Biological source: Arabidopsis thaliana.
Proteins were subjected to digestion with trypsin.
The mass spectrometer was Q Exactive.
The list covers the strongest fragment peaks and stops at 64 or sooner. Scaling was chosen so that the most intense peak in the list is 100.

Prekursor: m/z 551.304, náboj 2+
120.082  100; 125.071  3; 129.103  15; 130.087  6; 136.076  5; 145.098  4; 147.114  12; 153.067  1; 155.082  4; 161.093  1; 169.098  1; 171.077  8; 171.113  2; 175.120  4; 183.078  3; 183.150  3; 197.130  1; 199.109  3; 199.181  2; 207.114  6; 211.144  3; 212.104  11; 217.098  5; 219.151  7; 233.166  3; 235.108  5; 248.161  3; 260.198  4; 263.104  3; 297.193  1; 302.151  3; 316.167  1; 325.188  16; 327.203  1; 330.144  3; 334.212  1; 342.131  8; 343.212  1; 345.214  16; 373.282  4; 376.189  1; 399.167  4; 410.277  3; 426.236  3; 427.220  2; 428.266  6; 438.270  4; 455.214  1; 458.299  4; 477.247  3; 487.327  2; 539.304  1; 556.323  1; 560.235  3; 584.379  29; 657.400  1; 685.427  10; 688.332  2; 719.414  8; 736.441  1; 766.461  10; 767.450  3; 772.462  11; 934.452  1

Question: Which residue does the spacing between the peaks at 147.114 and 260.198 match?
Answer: Observed difference: 113.084. Matching residue: leucine or isoleucine (L/I). Residue mass: 113.084.

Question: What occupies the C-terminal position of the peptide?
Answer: Lysine [K].

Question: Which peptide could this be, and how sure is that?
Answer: (-17.03)-QAFSTPNLLK, probability 99%

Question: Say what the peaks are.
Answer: F immonium 120.08, y1-H2O 129.10, y1-NH3 130.09, y1 147.11, a2 155.08, internal-TP-CO 171.11, b2 183.08, internal-TP 199.11, internal-FS-CO 207.11, internal-PN 212.10, internal-FS-H2O 217.10, internal-FS 235.11, y2 260.20, a3 302.15, internal-PNL 325.19, b3 330.14, y6-H2O^2+ 334.21, y6^2+ 343.21, y3 373.28, b4-H2O 399.17, internal-TPNL 426.24, internal-PNLL 438.27, y4 487.33, y5 584.38, y6 685.43, y7 772.46

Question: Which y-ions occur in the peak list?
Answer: y1, y2, y3, y4, y5, y6 and y7.

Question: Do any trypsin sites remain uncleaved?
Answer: No.

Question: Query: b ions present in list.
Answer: b2 and b3.